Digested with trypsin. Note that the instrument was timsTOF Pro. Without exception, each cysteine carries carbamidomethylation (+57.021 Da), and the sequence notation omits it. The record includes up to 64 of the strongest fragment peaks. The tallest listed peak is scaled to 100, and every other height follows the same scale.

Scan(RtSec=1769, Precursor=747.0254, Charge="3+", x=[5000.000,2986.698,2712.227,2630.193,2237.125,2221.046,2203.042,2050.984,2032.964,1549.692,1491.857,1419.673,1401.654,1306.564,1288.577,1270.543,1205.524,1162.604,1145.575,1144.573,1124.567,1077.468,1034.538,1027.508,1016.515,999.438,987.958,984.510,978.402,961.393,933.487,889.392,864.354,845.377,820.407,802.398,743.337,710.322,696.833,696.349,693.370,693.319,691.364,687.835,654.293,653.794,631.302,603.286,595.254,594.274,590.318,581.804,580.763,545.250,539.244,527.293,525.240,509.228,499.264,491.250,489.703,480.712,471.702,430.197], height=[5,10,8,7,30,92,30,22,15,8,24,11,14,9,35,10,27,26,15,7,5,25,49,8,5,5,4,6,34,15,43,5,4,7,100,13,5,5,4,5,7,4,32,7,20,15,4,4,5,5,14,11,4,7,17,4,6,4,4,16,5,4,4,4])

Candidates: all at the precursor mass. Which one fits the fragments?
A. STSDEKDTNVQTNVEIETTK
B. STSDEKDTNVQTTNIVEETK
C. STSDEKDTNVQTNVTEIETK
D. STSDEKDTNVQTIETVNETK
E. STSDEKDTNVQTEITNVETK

Which one? D, STSDEKDTNVQTIETVNETK. Matched fragment ions of the b and y series: 13 for A, 13 for B, 13 for C, 19 for D and 15 for E.

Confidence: 99%
Assignments: int DTNV 430.197, b9++ 489.703, y4+ 491.250, b10++ 539.244, y10++ 581.804, y5+ 590.318, b11-H2O++ 594.274, b12++ 653.794, b12++ isotope 654.293, y6+ 691.364, b13++ 710.322, y7-H2O+ 802.398, y7+ 820.407, b8+ 864.354, y8+ 933.487, b9-NH3+ 961.393, b9+ 978.402, b18-NH3++ 987.958, y9-H2O+ 1016.515, y9+ 1034.538, b10+ 1077.468, y10-H2O+ 1144.573, y10-NH3+ 1145.575, y10+ 1162.604, b11+ 1205.524, b12-H2O+ 1288.577, b12+ 1306.564, b13-H2O+ 1401.654, b13+ 1419.673, y18-H2O+ 2032.964, y18+ 2050.984